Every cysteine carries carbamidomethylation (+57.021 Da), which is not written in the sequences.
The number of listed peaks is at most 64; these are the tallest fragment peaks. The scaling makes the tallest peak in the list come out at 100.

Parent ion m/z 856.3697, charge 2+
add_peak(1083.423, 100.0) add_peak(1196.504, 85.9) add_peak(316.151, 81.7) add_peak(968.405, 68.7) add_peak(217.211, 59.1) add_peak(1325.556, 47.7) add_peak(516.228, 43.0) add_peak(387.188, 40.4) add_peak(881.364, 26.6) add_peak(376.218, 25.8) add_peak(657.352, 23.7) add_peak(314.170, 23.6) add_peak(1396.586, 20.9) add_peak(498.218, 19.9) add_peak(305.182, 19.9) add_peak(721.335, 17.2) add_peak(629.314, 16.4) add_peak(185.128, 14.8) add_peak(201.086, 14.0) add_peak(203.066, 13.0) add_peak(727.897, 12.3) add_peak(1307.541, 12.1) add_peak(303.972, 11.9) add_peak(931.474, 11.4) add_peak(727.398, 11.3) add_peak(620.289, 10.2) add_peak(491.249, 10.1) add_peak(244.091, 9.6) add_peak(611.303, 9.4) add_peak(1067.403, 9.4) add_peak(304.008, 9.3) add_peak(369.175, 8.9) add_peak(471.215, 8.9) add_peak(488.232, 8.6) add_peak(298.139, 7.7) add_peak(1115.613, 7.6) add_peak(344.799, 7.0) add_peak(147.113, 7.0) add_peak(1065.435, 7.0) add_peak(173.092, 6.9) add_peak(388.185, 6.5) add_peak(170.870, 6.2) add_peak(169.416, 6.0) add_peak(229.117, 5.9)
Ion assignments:
y1 +K 147.11
y3 +GT 305.18
y4 +A 376.22
y5 +D 491.25
y6 +E 620.29
y7 +T 721.34
y8 +C 881.36
y9 +S 968.41
y10 +D 1083.42
y11 +L 1196.50
y12 +E 1325.56
y13 +A 1396.59
b2 +SD 203.07
b3 +L 316.15
b4 +A 387.19
b5 +E 516.23
b6 +L 629.31
y12-H2O 1307.54
b3-H2O 298.14
b4-H2O 369.18
b5-H2O 498.22
b6-H2O 611.30
a5 488.23
int AE-CO 173.09
int LA 185.13
int AE 201.09
int DL 229.12
int DAG 244.09
int LAE 314.17
Best hit: SDLAELDSCTEDAGTK
Reliability: firm, 99%
Modifications: only the fixed ones; Theoretical neutral mass: 1710.7254 Da; Intensity explained: 80%; Backbone bonds with an ion: 13 of 15; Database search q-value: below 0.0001; Species: Bos taurus; Stretches of unproven order: S1-D2, G14-T15

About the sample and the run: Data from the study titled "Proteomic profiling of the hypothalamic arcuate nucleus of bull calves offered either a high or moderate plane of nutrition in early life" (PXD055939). Sampled organism(s): Bos taurus. Digest: trypsin. MS instrument: Q Exactive HF | fragmentation: HCD.